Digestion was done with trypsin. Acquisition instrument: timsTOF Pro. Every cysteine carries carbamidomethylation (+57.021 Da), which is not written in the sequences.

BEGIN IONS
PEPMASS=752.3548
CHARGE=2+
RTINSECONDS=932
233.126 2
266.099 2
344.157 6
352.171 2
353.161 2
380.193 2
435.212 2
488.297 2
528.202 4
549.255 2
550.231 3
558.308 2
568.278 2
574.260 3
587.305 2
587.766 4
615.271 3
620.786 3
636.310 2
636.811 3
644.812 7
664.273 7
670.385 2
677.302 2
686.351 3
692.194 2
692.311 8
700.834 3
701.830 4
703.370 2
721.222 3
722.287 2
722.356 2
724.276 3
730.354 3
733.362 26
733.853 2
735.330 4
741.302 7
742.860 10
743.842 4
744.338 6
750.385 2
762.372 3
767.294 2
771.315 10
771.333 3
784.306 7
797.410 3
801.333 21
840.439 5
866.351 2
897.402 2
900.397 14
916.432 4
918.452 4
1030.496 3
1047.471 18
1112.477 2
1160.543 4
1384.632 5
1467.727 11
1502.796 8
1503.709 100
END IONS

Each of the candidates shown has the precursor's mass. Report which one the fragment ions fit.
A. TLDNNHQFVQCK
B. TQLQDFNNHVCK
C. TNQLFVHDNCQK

Answer: C
Match counts for b and y ions: 2 for A, 2 for B and 12 for C.

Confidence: very strong, 99%
Identified fragments: 344.157 -> b3 | 549.255 -> y4 | 615.271 -> b10^2 | 644.812 -> y10^2 | 664.273 -> y5 | 686.351 -> b6-NH3 | 701.830 -> y11^2 | 703.370 -> b6 | 743.842 -> p-NH3^2 | 744.338 -> p-NH3^2 iso1 | 784.306 -> y6-NH3 | 801.333 -> y6 | 840.439 -> b7 | 900.397 -> y7 | 1047.471 -> y8 | 1160.543 -> y9 | 1384.632 -> y11-H2O | 1503.709 -> p